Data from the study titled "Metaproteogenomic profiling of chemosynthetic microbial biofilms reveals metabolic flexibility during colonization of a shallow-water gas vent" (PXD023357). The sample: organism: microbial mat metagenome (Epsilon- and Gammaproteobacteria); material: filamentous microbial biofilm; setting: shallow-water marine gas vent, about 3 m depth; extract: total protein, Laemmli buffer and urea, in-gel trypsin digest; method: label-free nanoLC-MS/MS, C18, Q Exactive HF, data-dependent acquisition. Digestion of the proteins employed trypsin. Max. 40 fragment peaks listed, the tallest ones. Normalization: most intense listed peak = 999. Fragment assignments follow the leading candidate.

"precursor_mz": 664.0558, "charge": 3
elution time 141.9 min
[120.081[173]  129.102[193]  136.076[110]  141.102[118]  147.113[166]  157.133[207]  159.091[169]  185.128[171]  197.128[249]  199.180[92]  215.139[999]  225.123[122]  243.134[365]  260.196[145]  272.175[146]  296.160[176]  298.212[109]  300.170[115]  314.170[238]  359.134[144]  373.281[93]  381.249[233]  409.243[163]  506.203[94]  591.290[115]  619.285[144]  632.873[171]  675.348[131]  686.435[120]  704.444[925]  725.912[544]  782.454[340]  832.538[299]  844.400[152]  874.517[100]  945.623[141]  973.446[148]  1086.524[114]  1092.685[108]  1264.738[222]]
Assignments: 147.113 y1 | 260.196 y2 | 373.281 y3 | 704.444 y6 | 832.538 y7 | 945.623 y8 | 1092.685 y9 | 1264.738 y11 | 632.873 y11²⁺ | 725.912 y12²⁺ | 782.454 y13²⁺ | 874.517 y15²⁺ | 243.134 b2 | 314.170 b3 | 129.102 y1-H2O | 225.123 b2-H2O | 296.160 b3-H2O | 409.243 b4-H2O | 215.139 a2 | 157.133 internal IA-CO | 185.128 internal IA | 272.175 internal IW-CO | 298.212 internal IAI | 300.170 internal IW | 359.134 internal WGD | 506.203 internal WGDF | 120.081 immonium F | 159.091 immonium W
Assignment: EIAIIWGDFIKPPHLIK - 99%
Mods: none | Precursor error: +0.2 ppm | Intensity explained: 80% | Bonds covered: 12 of 16 | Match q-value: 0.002 | Neutral mass: 1989.146 Da | Termini: one end was not made by the enzyme